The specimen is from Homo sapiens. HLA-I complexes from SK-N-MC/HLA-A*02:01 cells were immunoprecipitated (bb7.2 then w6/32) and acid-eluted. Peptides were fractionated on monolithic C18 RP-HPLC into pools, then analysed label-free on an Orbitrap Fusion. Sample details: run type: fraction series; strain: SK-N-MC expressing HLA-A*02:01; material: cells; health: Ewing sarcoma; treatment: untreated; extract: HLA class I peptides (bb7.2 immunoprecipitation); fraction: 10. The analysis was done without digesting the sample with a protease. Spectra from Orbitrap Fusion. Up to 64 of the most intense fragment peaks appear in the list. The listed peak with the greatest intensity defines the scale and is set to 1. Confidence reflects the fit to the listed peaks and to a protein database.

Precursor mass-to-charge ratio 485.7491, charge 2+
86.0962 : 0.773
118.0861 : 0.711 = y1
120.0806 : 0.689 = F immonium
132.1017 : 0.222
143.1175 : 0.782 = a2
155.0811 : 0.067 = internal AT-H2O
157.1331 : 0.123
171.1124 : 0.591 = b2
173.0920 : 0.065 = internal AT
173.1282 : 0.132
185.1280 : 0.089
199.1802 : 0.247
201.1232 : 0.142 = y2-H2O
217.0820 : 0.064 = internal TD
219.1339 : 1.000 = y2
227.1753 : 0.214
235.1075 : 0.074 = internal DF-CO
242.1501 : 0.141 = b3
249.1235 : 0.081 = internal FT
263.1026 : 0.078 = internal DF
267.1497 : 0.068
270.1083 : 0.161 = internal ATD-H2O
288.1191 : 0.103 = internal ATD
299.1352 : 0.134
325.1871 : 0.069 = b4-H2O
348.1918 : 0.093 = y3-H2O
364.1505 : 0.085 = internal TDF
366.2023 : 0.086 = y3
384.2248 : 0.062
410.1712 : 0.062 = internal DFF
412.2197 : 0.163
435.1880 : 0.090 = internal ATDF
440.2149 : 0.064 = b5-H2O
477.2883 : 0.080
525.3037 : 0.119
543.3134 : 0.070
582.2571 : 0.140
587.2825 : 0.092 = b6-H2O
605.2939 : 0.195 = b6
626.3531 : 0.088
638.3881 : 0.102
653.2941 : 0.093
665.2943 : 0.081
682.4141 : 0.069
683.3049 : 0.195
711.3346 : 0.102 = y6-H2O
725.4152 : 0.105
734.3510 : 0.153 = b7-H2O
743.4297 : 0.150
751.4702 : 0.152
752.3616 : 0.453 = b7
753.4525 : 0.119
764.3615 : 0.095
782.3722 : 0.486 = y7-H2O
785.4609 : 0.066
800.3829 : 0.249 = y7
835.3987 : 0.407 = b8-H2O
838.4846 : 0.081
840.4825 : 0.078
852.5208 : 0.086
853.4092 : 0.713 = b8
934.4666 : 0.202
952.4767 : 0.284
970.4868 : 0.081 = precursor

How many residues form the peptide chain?
9 residues.

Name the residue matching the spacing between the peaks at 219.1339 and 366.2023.
The spacing comes out at 147.0684. That corresponds to phenylalanine (F), residue mass 147.0684.

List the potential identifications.
#1 AVATDFFTV (confidence 0.99)

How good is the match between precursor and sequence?
Against the calculated m/z of 485.7477, the error is +3.0 ppm.